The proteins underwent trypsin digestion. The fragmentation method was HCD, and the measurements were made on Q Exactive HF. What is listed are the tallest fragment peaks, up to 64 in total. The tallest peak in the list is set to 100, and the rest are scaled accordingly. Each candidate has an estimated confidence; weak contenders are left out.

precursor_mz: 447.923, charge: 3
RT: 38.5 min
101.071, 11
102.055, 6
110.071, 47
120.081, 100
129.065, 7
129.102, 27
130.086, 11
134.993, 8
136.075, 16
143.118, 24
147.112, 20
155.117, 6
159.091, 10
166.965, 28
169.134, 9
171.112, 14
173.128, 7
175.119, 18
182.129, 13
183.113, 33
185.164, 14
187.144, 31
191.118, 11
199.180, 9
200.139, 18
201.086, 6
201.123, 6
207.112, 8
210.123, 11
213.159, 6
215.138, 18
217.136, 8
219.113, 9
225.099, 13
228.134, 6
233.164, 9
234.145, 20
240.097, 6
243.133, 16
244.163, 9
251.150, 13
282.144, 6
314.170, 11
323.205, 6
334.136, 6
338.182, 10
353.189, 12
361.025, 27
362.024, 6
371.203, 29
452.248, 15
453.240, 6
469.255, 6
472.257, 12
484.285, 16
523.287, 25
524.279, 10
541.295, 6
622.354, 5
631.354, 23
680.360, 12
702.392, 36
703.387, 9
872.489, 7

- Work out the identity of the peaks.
  y1 +K (147.112); y2 +S (234.145); y3 +H (371.203); y4 +L (484.285); y5 +F (631.354); y6 +A (702.392); y8 +AV (872.489); b2 +QV (228.134); b5 +LEA (541.295); y1-18 (129.102); y1-17 (130.086); y3-18 (353.189); b2-18 (210.123); b3-18 (323.205); b4-18 (452.248); b5-18 (523.287); b6-18 (622.354); a1 (101.071); a2 (200.139); int AV-28 (143.118); int AV (171.112); int VL-28 (185.164); int AF-28 (191.118); int EA (201.086); int VL (213.159); int LE-28 (215.138); int AF (219.113); int HS (225.099); int LE (243.133); int LH (251.150); int LEA (314.170); int LHS (338.182); int AFLH (469.255); imm(E) (102.055); imm(H) (110.071); imm(F) (120.081)

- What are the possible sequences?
  QVLEAVAFLHSK, probability 0.99

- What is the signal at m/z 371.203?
  Ion y3 is the peak at m/z 371.203: the last 3 residues (HSK), charge 1+.

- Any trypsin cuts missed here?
  No missed sites.

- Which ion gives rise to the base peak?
  The peak at m/z 120.081 comes from imm(F), that is, the immonium ion of phenylalanine.